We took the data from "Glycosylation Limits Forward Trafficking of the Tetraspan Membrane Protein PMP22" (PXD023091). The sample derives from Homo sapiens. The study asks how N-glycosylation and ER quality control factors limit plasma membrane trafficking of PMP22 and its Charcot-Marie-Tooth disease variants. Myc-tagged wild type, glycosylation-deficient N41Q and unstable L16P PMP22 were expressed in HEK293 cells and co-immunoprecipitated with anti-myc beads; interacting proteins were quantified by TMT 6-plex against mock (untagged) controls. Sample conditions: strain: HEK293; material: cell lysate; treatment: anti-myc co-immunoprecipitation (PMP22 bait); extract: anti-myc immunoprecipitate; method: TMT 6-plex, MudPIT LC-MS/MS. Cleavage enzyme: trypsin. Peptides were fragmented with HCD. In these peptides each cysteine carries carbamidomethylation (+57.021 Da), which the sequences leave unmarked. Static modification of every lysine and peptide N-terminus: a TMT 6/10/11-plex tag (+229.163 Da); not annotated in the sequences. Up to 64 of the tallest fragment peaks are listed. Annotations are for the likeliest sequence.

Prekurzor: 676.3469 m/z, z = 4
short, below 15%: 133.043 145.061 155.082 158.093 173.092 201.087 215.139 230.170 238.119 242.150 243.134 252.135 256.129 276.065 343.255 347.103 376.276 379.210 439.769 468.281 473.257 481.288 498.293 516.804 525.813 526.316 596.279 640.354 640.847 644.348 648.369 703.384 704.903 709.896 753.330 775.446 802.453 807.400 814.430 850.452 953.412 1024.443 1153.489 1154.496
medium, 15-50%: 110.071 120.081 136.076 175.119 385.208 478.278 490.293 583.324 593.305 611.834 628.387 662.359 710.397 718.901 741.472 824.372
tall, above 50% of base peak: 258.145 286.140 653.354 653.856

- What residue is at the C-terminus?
  Residue: arginine (R).

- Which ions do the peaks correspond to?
  175.119 [y1+ +R]; 379.210 [y3+ +GF]; 478.278 [y4+ +V]; 593.305 [y5+ +D]; 753.330 [y6+ +C]; 824.372 [y7+ +A]; 953.412 [y8+ +E]; 1024.443 [y9+ +A]; 1153.489 [y10+ +E]; 628.387 [b4+]; 741.472 [b5+ +L]; 439.769 [b6++ +H]; 490.293 [b7++ +T]; 525.813 [b8++ +A]; 583.324 [b9++ +D]; 611.834 [b10++ +G]; 662.359 [b11++ +T]; 718.901 [b12++ +L]; 775.446 [b13++ +I]; 158.093 [y1-NH3+]; 481.288 [b7-H2O++]; 516.804 [b8-H2O++]; 653.354 [b11-H2O++]; 709.896 [b12-H2O++]; 155.082 [internal TA-H2O]; 173.092 [internal TA]; 201.087 [internal EA]; 215.139 [internal TL]; 243.134 [internal EL]; 276.065 [internal CD]; 347.103 [internal ACD]; 110.071 [H immonium]; 120.081 [F immonium]; 133.043 [C(cam) immonium]; 230.170 [tag ion]; 526.316 [b8++ isotope]; 653.856 [b11-H2O++ isotope]; 710.397 [b12-H2O++ isotope]; 1154.496 [y10+ isotope]

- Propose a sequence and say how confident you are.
  * AVVELHTADGTLIEAEACDVGFR, 0.99

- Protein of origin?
  Beta-galactosidase (lacZ, P00722, Escherichia coli), residues 312 to 334.

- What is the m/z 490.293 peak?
  m/z 490.293 is assigned as b7++, that is, the first 7 residues (AVVELHT), charge 2+.

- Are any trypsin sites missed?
  Zero.

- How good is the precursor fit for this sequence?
  A theoretical m/z of 676.3469 puts the error at 0.0 ppm.